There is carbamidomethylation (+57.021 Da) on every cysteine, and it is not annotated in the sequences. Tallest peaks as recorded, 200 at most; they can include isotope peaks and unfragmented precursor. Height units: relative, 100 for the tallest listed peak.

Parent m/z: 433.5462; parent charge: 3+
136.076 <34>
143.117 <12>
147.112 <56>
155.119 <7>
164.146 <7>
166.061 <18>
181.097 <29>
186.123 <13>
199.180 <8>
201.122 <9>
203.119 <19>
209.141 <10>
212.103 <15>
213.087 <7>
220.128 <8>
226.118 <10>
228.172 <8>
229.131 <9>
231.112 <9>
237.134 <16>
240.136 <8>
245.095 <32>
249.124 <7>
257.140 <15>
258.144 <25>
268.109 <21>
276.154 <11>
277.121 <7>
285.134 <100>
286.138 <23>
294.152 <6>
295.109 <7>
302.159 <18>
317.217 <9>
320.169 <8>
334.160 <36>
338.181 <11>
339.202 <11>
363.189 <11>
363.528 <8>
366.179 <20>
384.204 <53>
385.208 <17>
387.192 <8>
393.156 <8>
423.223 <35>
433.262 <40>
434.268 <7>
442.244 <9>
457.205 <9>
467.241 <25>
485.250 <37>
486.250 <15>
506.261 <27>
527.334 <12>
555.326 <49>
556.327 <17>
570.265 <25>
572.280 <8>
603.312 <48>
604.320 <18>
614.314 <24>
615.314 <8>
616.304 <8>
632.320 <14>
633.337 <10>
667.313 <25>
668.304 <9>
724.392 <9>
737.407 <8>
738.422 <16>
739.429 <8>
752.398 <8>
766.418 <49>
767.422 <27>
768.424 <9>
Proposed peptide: FHVTFPM(ox)FEK (0.99)
Modified residues: oxidation on M7
Precursor mass error: +0.2 ppm
Intensity explained: 55%
Cleavages seen: 8 of 9
Organism: Cupriavidus metallidurans
Precursor neutral mass: 1297.617 Da
Residues the ladder does not order: F1-H2
Ions assigned:
  147.112 y1
  276.154 y2
  423.223 y3
  570.265 y4
  667.313 y5
  334.160 y5^2+
  285.134 b2
  384.204 b3
  485.250 b4
  632.320 b5
  258.144 y2-H2O
  506.261 y4-CH4SO
  277.121 y4-NH3^2+
  603.312 y5-CH4SO
  302.159 y5-CH4SO^2+
  467.241 b4-H2O
  614.314 b5-H2O
  257.140 a2
  604.320 a5
  201.122 internal VT
  209.141 internal HV-CO
  231.112 internal TF-H2O
  237.134 internal HV
  245.095 internal PM(ox)
  249.124 internal TF
  295.109 internal M(ox)F
  320.169 internal HVT-H2O
  338.181 internal HVT
  286.138 b2 isotope
  385.208 b3 isotope
  486.250 b4 isotope
  615.314 b5-H2O isotope

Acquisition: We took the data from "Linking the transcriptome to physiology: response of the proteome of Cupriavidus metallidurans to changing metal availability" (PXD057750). This one is from Cupriavidus metallidurans CH34. Experimental condition: medium: Tris-buffered mineral salt medium with sodium gluconate. The digesting enzyme was trypsin. These are HCD spectra acquired on Orbitrap Exploris 480.